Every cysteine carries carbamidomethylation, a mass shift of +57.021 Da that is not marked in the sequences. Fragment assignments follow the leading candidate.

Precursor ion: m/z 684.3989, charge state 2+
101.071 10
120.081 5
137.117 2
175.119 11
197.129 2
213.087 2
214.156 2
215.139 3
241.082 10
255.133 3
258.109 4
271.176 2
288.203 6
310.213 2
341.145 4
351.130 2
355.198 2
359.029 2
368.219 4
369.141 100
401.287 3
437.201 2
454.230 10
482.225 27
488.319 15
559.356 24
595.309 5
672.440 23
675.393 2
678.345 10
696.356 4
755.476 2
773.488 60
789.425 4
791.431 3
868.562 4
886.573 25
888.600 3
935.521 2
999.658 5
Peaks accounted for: 175.119 = y1 +R, 288.203 = y2 +L, 401.287 = y3 +I, 488.319 = y4 +S, 559.356 = y5 +A, 672.440 = y6 +L, 773.488 = y7 +T, 886.573 = y8 +L, 999.658 = y9 +L, 241.082 = b2 +(pyro)-QE, 369.141 = b3 +Q, 482.225 = b4 +L, 595.309 = b5 +L, 696.356 = b6 +T, 271.176 = y2-NH3, 755.476 = y7-H2O, 868.562 = y8-H2O, 351.130 = b3-H2O, 678.345 = b6-H2O, 791.431 = b7-H2O, 213.087 = a2, 341.145 = a3, 454.230 = a4, 675.393 = p-H2O++, 197.129 = int(LT-H2O), 215.139 = int(LT), 258.109 = int(EQ), 101.071 = immonium Q
Peptide call: (pyro)-QEQLLTLASILR
Confidence in the match: confident
Chemical formula: C61H106N16O19
Monoisotopic mass: 1366.7820 Da
Bonds covered: 10 of 11
From protein: Heme-binding protein 2 (HEBP2, Q9Y5Z4)
Protein's organism: Homo sapiens
Stretches of unproven order: Q1-E2

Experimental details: Organism of origin: Homo sapiens. Recorded for this sample: material: prostate tissue, formalin-fixed paraffin-embedded; method: Super-SILAC spike-in standard, SAX fractionation, Q Exactive; extract: whole cell protein extract, FASP digest. Ions fragmented via HCD.